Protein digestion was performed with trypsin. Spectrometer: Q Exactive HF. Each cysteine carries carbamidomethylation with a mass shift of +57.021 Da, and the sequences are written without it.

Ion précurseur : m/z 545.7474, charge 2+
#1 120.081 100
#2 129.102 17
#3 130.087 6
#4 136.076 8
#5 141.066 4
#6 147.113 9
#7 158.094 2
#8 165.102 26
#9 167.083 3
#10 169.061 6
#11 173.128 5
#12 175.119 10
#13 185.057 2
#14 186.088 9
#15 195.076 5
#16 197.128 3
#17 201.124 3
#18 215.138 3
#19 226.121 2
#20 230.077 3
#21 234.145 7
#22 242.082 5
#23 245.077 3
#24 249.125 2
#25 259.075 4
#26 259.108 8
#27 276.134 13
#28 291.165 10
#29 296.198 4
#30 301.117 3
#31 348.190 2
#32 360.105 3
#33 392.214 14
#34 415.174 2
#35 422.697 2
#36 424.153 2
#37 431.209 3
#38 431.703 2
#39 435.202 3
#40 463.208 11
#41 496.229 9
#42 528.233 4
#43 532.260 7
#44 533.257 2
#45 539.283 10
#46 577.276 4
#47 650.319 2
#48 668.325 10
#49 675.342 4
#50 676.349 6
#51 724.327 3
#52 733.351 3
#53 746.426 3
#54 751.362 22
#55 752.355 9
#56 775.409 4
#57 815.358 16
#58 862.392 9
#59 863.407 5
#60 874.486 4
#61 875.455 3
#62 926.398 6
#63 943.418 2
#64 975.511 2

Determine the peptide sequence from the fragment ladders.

The precursor at m/z 545.7474 with charge 2+ has a neutral mass of 1089.480 Da.

y-ion ladder, read starting at the C-terminus, from H2O plus a proton (19.018):
y1 147.113: +128.095 = K
y2 234.145: +87.032 = S
y3 291.165: +57.020 = G
y4 392.214: +101.049 = T
y5 539.283: +147.069 = F
y6 668.325: +129.042 = E
y7 815.358: +147.033 = M(+15.99)
y8 943.418: +128.060 = Q
From the end of the y ladder to the whole peptide (MH+): 147.07 = F

The peptide that matches is FQM[Oxidation]EFTGSK, with a calculated mass of 1089.480 Da.

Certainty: near certain, 99%
Labelled peaks: 120.081 is imm(F) | 129.102 is y1-H2O | 130.087 is y1-NH3 | 147.113 is y1 | 234.145 is y2 | 249.125 is int(FT) | 259.108 is b2-NH3 | 276.134 is b2 | 291.165 is y3 | 392.214 is y4 | 424.153 is int(M[Oxidation]EF) | 463.208 is y8-H2O(2+) | 539.283 is y5 | 650.319 is y6-H2O | 668.325 is y6 | 751.362 is y7-CH4SO | 815.358 is y7 | 926.398 is y8-NH3 | 943.418 is y8